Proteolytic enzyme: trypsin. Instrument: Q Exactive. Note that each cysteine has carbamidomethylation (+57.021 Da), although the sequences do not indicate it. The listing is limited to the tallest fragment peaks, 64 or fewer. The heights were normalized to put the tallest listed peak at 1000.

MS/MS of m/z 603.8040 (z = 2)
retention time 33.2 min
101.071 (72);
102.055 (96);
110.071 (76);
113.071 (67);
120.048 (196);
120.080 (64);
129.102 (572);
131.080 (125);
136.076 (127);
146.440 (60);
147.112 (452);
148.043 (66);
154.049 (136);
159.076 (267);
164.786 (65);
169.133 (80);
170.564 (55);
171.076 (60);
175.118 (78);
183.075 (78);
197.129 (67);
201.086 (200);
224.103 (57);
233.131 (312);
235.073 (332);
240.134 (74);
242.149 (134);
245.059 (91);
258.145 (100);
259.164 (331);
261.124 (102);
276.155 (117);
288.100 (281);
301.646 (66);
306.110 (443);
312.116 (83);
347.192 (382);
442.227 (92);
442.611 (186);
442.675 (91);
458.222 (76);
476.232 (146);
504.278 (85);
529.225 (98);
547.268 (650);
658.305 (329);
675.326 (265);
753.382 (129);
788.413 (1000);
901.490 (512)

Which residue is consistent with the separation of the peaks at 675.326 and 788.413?
The gap equals 113.087 and corresponds to leucine or isoleucine (L/I), which has a residue mass of 113.084.

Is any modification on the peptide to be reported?
Yes. Present: oxidation on M3.

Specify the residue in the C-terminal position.
Residue: lysine (K).

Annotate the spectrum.
| m/z | ion |
|---|---|
| 147.11 | y1 |
| 276.16 | y2 |
| 347.19 | y3 |
| 476.23 | y4 |
| 547.27 | y5 |
| 675.33 | y6 |
| 788.41 | y7 |
| 901.49 | y8 |
| 159.08 | b2 |
| 306.11 | b3 |
| 129.10 | y1-H2O |
| 258.15 | y2-H2O |
| 458.22 | y4-H2O |
| 658.31 | y6-NH3 |
| 288.10 | b3-H2O |
| 131.08 | a2 |
| 183.08 | int(AE-H2O) |
| 201.09 | int(AE) |
| 233.13 | int(M[+15.9949]I-CO) |
| 235.07 | int(SM[+15.9949]) |
| 242.15 | int(LQ) |
| 261.12 | int(M[+15.9949]I) |
| 442.23 | int(LQAE) |
| 101.07 | imm. Q |
| 102.06 | imm. E |

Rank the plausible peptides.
{"ASM[+15.9949]ILQAEAEK": 0.99}

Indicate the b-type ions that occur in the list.
b2 and b3.

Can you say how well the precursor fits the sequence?
Against the calculated m/z of 603.8054, the error is -2.3 ppm.

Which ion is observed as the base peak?
m/z 788.413 is labelled y7, which refers to the last 7 residues (LQAEAEK), charge 1+.

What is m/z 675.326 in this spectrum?
The signal at m/z 675.326 corresponds to y6, namely the last 6 residues (QAEAEK), charge 1+.